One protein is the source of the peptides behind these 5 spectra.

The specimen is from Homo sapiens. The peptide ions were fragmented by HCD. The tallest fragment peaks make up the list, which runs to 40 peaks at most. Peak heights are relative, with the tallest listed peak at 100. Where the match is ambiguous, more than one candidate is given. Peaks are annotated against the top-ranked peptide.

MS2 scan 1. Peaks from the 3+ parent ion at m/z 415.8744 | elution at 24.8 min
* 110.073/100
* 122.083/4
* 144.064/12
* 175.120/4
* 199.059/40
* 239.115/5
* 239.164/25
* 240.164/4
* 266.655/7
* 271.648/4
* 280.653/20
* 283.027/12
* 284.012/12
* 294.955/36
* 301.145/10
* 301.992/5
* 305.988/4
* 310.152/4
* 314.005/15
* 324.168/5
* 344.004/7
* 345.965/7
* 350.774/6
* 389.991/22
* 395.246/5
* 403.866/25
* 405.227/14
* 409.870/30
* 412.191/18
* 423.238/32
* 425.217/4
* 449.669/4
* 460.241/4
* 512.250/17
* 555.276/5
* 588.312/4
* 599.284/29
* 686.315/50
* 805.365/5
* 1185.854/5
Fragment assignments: 110.073: immonium H | 175.120: y1 | 239.115: b2 | 271.648: b5-H2O++ | 280.653: b5++ | 310.152: b3 | 324.168: b6++ | 405.227: b4-H2O | 409.870: p-H2O+++ | 412.191: y7++ | 423.238: b4 | 425.217: y3 | 512.250: y4 | 599.284: y5 | 686.315: y6 | 805.365: y7-H2O
Potential peptides: {"HTALHSSSSYR": "confident"}

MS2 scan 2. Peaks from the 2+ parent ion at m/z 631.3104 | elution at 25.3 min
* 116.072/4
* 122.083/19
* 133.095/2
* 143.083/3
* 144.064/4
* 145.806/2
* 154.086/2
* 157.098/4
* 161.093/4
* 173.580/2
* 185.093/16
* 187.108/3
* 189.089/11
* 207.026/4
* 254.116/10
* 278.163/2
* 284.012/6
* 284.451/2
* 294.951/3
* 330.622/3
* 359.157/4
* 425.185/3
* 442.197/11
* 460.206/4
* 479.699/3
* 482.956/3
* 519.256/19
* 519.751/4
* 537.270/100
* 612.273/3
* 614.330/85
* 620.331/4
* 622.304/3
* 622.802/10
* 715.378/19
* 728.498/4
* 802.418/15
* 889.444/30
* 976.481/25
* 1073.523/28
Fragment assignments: 157.098: PS-CO internal | 161.093: a2 | 185.093: PS internal | 187.108: y2 | 189.089: b2 | 359.157: PSSS internal | 442.197: b5-H2O | 460.206: b5 | 537.270: y11++ | 614.330: y6 | 622.304: p-H2O++ | 622.802: p-NH3++ | 715.378: y7 | 802.418: y8 | 889.444: y9 | 976.481: y10 | 1073.523: y11
Potential peptides: {"STPSSSTPSSRPA": "confident"}

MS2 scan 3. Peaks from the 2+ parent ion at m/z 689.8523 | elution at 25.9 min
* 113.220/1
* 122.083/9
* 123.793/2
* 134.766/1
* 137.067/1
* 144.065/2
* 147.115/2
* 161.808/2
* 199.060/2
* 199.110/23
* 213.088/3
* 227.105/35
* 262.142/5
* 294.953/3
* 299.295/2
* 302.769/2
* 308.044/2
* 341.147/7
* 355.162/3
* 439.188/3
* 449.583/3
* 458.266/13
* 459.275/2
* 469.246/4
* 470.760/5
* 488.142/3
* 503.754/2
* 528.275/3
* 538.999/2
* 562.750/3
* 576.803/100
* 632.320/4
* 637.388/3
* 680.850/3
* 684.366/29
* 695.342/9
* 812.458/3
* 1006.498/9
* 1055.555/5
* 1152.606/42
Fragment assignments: 147.115: y1 | 199.110: a2 | 213.088: PD internal | 227.105: b2 | 262.142: y2 | 341.147: PDQ internal | 439.188: b4 | 458.266: y4 | 469.246: PDQK internal | 470.760: y8++ | 528.275: y9++ | 576.803: y10++ | 632.320: y11-H2O++ | 680.850: p-H2O++ | 684.366: y6 | 695.342: b6 | 812.458: y7 | 1055.555: y9 | 1152.606: y10
Potential peptides: {"PEPDQKPEPVDK": "confident"}

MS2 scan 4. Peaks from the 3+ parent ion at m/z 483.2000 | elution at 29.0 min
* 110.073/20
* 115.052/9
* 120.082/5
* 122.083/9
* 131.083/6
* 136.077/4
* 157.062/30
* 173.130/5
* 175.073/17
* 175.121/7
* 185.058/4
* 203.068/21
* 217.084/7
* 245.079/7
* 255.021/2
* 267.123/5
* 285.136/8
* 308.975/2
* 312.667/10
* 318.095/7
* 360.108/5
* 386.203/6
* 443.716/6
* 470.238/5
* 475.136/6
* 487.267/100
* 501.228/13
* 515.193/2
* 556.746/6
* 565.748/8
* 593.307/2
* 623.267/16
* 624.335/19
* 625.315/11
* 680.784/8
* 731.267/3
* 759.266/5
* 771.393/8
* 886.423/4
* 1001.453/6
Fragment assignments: 110.073: immonium H | 120.082: immonium F | 175.073: a2 | 175.121: y1 | 185.058: b2-H2O | 203.068: b2 | 217.084: DE-CO internal | 245.079: DE internal | 285.136: FH internal | 312.667: y5++ | 318.095: b3 | 360.108: DDE internal | 386.203: y6++ | 443.716: y7++ | 470.238: y4-NH3 | 475.136: DDED internal | 487.267: y4 | 501.228: y8++ | 515.193: DDFH internal | 556.746: y9-H2O++ | 565.748: y9++ | 623.267: y10++ | 624.335: y5 | 680.784: y11++ | 771.393: y6 | 886.423: y7 | 1001.453: y8
Potential peptides: {"SDDEDDFHPNTR": "confident"}

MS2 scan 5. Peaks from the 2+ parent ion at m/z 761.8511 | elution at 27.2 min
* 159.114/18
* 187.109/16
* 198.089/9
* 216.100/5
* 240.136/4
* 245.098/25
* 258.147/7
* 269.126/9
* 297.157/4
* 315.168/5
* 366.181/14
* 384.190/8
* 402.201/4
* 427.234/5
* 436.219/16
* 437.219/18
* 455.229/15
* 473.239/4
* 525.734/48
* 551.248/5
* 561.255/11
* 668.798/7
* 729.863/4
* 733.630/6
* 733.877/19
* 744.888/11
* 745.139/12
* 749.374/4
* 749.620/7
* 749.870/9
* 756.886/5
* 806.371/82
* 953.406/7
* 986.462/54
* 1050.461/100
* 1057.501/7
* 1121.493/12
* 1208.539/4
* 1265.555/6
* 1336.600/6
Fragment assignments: 159.114: a2 | 187.109: b2 | 198.089: AGS-H2O internal | 216.100: AGS internal | 240.136: b3-H2O | 245.098: PM[+15.9949] internal | 258.147: b3 | 297.157: b4-H2O | 315.168: b4 | 384.190: b5-H2O | 402.201: b5 | 436.219: y4 | 455.229: b6-H2O | 473.239: b6 | 525.734: y10++ | 551.248: y5 | 561.255: y11++ | 668.798: y14++ | 806.371: y8 | 953.406: y9 | 986.462: y10-CH4SO | 1050.461: y10 | 1057.501: y11-CH4SO | 1121.493: y11 | 1208.539: y12 | 1265.555: y13 | 1336.600: y14
Potential peptides: {"SVAGSAPM[+15.9949]PGTDSSSR": "confident"}

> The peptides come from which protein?
Ubiquitin-like protein 7 (UBL7, Q96S82).

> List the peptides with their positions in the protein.
PEPDQKPEPVDK (95-106), HTALHSSSSYR (117-127), SVAGSAPMPGTDSSSR (195-210), SDDEDDFHPNTR (230-241), STPSSSTPSSRPA (242-254).

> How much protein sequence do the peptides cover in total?
Coverage 17% (64/380 residues).